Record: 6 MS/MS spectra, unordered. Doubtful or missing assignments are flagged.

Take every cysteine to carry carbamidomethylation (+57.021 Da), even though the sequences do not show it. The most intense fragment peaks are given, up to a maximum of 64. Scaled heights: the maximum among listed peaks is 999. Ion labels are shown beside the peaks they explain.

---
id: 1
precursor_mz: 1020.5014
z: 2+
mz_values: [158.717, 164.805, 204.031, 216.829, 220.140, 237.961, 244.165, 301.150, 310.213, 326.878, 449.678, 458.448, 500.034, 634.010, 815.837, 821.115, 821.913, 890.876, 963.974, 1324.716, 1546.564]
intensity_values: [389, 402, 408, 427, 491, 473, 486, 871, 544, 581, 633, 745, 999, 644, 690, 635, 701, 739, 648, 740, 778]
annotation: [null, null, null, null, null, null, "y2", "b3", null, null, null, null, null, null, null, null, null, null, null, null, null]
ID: VNSLLNGTFSAEM[+15.9949]LSSEPK
Estimated confidence: tentative, 60%
Could also be: anything else [tentative, 40%]

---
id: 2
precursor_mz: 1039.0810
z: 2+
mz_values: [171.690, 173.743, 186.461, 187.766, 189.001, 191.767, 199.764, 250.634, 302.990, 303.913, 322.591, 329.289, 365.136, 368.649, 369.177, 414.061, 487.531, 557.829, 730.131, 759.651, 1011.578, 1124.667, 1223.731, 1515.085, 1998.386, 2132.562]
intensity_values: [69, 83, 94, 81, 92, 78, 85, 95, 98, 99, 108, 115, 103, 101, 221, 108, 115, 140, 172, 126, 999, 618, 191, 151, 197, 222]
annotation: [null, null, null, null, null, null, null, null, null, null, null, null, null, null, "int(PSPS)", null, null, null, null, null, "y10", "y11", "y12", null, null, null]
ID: EAPSPSIATVLPQPVTTALGK
Estimated confidence: tentative, 60%
Could also be: anything else [tentative, 40%]

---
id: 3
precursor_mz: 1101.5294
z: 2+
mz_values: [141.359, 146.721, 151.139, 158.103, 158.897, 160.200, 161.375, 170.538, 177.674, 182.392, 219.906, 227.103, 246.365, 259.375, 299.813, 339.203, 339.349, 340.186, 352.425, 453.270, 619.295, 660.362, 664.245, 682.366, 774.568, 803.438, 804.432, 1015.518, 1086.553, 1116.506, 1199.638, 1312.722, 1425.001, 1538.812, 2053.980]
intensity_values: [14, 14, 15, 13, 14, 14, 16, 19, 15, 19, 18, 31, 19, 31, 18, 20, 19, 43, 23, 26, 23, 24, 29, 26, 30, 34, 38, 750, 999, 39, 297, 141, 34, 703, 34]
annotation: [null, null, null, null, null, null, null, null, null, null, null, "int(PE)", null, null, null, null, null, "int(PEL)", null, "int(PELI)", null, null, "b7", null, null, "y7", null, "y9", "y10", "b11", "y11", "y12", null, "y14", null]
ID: GTDSTSDPELIAPDTSQALQR
Estimated confidence: good, 90%
Could also be: none
Calculated mass: 2201.0448 Da; From protein: NAC-alpha domain-containing protein 1 (Nacad, Q5SWP3); Order not shown by the fragments: G1-D7, P8-E9, P13-D14, T15-R21

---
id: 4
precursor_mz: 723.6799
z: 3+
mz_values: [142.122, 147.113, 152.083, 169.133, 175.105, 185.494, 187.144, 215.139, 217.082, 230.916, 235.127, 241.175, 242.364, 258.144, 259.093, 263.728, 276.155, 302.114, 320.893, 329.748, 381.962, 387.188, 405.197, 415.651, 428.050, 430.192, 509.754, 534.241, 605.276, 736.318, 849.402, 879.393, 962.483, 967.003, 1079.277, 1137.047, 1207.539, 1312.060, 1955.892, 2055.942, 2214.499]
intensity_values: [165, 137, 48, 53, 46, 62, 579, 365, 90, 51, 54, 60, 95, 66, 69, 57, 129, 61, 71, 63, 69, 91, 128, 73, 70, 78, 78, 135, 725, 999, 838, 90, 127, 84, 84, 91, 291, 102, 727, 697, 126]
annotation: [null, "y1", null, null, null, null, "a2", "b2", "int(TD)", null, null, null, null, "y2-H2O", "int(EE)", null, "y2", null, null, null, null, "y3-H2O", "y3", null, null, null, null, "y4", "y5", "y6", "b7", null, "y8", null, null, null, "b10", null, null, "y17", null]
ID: ITDFDKETQELLMAEEEK
Estimated confidence: firm, 99%
Could also be: none
Calculated mass: 2168.0195 Da; From protein: NACHT, LRR and PYD domains-containing protein 4C (Nlrp4c, Q3TKR3); Order not shown by the fragments: D3-E7, T8-E10

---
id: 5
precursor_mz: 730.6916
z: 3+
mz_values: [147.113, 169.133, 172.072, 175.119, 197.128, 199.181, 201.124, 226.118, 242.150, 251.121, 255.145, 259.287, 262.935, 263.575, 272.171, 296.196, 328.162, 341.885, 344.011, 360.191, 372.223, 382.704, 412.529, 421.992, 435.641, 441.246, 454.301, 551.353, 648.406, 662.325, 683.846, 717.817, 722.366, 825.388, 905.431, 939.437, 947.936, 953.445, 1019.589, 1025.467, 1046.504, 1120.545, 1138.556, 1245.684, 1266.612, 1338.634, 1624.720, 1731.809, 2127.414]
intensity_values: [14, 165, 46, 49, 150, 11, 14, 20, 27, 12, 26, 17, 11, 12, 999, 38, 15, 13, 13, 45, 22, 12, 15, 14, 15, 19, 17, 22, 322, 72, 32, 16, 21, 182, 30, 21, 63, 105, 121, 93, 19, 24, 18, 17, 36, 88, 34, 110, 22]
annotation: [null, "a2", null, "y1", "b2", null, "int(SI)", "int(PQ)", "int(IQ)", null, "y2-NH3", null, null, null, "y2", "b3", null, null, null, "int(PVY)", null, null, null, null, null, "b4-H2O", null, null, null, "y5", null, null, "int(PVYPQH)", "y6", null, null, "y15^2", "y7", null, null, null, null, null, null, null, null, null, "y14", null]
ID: VPVYPQHSESIQYFQDPR
Estimated confidence: good, 90%
Could also be: none
Calculated mass: 2189.0542 Da; From protein: Roquin-2 (Rc3h2, P0C090); Order not shown by the fragments: V1-P2, P5-I11, F14-D16

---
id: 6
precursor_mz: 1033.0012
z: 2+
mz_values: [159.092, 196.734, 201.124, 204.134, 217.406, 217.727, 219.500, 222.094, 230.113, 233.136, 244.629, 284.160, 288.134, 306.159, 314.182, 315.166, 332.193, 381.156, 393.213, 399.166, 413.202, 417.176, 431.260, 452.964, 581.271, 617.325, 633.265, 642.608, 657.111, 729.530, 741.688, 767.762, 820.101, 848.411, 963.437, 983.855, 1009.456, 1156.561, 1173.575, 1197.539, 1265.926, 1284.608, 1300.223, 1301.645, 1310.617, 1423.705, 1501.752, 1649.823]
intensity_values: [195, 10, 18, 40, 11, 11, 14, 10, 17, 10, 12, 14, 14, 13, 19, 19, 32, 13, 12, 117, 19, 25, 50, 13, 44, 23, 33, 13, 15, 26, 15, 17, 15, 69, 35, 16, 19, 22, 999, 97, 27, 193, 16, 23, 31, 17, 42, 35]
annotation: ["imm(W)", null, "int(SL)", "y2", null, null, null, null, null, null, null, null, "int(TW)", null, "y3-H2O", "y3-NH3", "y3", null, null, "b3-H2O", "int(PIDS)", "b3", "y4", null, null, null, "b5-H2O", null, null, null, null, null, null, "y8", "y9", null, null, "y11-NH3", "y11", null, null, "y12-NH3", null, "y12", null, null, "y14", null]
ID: ETWFSLQPIDSNSEVQGK
Estimated confidence: firm, 99%
Could also be: none
Calculated mass: 2063.9800 Da; From protein: Ras GTPase-activating protein 2 (Rasa2, P58069); Order not shown by the fragments: E1-W3, S5-L6, P8-I9, S11-E14, G17-K18

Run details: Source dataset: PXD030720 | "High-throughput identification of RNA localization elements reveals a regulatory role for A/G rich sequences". The specimen is from Mus musculus. Proteolysis: trypsin. The experiment used Q Exactive HF as its mass spectrometer. Note that fragments of known charge are reported as if singly charged.